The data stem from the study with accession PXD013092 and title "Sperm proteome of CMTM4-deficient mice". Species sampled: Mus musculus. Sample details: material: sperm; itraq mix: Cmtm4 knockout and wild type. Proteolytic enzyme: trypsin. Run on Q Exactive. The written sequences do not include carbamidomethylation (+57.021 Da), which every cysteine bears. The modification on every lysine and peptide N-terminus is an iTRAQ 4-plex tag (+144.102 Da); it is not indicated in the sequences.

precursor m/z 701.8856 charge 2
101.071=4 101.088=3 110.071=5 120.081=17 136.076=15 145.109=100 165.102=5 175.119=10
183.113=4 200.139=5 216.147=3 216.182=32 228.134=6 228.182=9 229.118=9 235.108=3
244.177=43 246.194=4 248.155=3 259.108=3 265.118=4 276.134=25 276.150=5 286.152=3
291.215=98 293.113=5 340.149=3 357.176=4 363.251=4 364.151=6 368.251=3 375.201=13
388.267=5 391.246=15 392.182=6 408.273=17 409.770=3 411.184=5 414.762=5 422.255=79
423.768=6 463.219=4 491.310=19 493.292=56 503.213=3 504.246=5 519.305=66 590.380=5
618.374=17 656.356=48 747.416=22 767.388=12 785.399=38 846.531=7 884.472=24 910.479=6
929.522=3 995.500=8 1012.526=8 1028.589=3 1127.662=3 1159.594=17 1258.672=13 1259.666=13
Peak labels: 291.215 (y1), 422.255 (y2), 493.292 (y3), 656.356 (y4), 785.399 (y5), 884.472 (y6), 1012.526 (y7), 1159.594 (y8), 244.177 (b1), 391.246 (b2), 519.305 (b3), 618.374 (b4), 747.416 (b5), 910.479 (b6), 767.388 (y5-18), 995.500 (y7-17), 216.182 (a1), 363.251 (a2), 491.310 (a3), 590.380 (a4), 200.139 (int. QV-28), 228.134 (int. QV), 229.118 (int. VE), 235.108 (int. YA), 265.118 (int. EY-28), 276.134 (int. FQ), 293.113 (int. EY), 357.176 (int. QVE), 364.151 (int. EYA), 375.201 (int. FQV), 392.182 (int. VEY), 463.219 (int. VEYA), 504.246 (int. FQVE), 101.071 (immonium Q), 120.081 (immonium F), 136.076 (immonium Y), 145.109 (intact tag)
Best hit: VFQVEYAMK [firm]
Mods: only the fixed ones
Precursor mass error: -0.2 ppm
Source protein: Proteasome subunit alpha type-3 (Psma3, O70435)
Position in protein: 21-29
Species: Mus musculus
Neutral mass: 1401.757 Da